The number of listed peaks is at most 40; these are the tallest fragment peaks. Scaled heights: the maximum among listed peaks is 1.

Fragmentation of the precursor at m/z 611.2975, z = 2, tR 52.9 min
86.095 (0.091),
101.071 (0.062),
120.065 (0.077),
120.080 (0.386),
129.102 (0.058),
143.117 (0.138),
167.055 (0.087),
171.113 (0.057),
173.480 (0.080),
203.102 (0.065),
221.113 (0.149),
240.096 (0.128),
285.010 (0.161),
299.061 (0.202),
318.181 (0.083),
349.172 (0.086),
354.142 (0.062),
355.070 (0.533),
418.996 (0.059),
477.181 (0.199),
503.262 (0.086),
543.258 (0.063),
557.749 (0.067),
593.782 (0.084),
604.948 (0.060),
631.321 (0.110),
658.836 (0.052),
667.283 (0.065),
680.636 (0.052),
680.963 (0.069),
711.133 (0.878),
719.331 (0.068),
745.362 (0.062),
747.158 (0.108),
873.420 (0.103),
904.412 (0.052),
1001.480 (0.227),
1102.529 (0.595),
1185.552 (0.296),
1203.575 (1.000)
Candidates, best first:
- GLFGQQNQQTT | 0.99
Modified residues: none; Molecular formula: C51H80N16O19; Calculated monoisotopic mass: 1220.5786 Da; Error: +1.5 ppm; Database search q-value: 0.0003; Protein: Nuclear pore complex protein Nup98-Nup96 (NUP98, P52948); Protein positions: 272-282; Species: Homo sapiens; Order taken from the database: G1-L2, G4-Q5
Marked peaks:
mz,ion
1102.529,b(10)
120.080,immonium F
1001.480,b(9)
221.113,y(2)
143.117,a(2)
631.321,b(6)
873.420,b(8)
86.095,immonium L/I
503.262,b(5)
349.172,y(3)
318.181,b(3)
120.065,y(1)
719.331,y(6)
203.102,y(2)-H2O
745.362,b(7)
101.071,immonium Q
171.113,b(2)
904.412,y(8)

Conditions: Species: Homo sapiens. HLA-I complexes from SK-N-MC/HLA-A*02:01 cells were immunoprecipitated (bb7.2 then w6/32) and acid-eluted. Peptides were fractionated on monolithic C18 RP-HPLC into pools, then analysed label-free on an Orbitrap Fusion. The sample: run type: fraction series; strain: SK-N-MC expressing HLA-A*02:01; material: cells; health: Ewing sarcoma; treatment: untreated; extract: HLA class I peptides (bb7.2 immunoprecipitation); fraction: 5. The workflow contained no protease digestion step. The measurements were made on Orbitrap Fusion.